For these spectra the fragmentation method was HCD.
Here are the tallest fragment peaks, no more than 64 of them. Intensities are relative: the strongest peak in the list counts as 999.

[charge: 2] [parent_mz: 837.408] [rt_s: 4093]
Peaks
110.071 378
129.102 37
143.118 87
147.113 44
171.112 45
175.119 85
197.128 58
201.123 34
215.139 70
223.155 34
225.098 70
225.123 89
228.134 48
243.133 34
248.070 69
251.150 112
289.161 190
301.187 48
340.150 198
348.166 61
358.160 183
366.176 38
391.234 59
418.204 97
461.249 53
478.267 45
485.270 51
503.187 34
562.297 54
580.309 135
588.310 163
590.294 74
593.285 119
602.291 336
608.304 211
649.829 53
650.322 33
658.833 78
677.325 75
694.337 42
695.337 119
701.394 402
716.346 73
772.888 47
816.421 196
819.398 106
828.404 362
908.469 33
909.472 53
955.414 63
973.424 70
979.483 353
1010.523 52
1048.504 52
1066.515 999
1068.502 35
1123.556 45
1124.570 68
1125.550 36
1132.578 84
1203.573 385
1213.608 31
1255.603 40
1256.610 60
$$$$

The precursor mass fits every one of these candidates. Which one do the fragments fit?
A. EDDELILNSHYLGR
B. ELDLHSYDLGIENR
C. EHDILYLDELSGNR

Choice B (ELDLHSYDLGIENR).

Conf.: almost certain, 99%
Marked peaks:
  110.071 immonium H
  143.118 LG-CO internal
  171.112 LG internal
  175.119 y1
  215.139 a2
  223.155 LH-CO internal
  225.098 HS internal
  225.123 b2-H2O
  243.133 b2
  251.150 LH internal
  289.161 y2
  340.150 b3-H2O
  358.160 b3
  366.176 DLH internal
  418.204 y3
  503.187 HSYD internal
  580.309 a5
  588.310 y5
  590.294 b5-H2O
  593.285 y10-H2O++
  602.291 y10++
  608.304 b5
  649.829 y11-H2O++
  650.322 y11-NH3++
  658.833 y11++
  677.325 b6-H2O
  695.337 b6
  701.394 y6
  716.346 y12++
  772.888 y13++
  816.421 y7
  828.404 precursor-H2O++
  955.414 b8-H2O
  973.424 b8
  979.483 y8
  1048.504 y9-H2O
  1066.515 y9
  1068.502 b9-H2O
  1203.573 y10
  1256.610 b11